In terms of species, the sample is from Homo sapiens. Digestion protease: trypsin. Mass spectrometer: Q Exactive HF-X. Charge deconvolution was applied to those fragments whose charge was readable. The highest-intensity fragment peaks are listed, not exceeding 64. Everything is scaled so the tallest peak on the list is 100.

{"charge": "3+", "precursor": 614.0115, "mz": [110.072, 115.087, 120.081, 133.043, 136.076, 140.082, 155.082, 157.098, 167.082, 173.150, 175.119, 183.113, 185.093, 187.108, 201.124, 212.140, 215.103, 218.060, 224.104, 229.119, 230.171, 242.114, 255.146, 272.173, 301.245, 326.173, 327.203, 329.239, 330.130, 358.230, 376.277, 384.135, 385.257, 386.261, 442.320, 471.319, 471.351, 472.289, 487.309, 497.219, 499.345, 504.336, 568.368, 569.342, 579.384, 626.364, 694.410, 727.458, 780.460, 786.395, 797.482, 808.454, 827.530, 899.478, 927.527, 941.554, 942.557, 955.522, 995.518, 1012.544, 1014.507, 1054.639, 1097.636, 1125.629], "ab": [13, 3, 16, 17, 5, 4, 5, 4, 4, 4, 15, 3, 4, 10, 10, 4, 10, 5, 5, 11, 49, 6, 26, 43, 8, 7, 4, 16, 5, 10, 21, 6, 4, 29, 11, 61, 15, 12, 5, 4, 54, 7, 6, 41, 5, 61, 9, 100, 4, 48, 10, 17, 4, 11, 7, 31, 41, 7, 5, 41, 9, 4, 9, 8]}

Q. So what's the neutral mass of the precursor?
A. In daltons, 1839.013, from (m/z − 1.00728) × 3.

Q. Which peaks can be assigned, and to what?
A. 175.119 -> y1 +R; 272.173 -> y2 +P; 385.257 -> y3 +I; 472.289 -> y4 +S; 569.342 -> y5 +P; 626.364 -> y6 +G; 786.395 -> y7 +C[+57.0215]; 899.478 -> y8 +L; 1014.507 -> y9 +D; 329.239 -> b1 +[+229.1629]-V; 386.261 -> b2 +G; 499.345 -> b3 +I; 727.458 -> b5 +LD; 941.554 -> b7 +VD; 1054.639 -> b8 +L; 255.146 -> y2-NH3; 301.245 -> a1; 471.351 -> a3; 155.082 -> int GP; 157.098 -> int PS-CO; 167.082 -> int PS-H2O; 183.113 -> int SI-H2O; 185.093 -> int PS; 187.108 -> int DV-CO; 201.124 -> int SI; 215.103 -> int DV; 218.060 -> int C[+57.0215]G; 224.104 -> int GPS-H2O; 229.119 -> int LD; 242.114 -> int GPS; 330.130 -> int DVD; 133.043 -> imm. C(cam); 230.171 -> tag ion

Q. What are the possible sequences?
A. [+229.1629]-VGILDVDLC[+57.0215]GPSIPR, probability 99%

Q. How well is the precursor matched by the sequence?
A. Against the calculated m/z of 614.0115, the error is 0.0 ppm.

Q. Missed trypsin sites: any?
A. None present.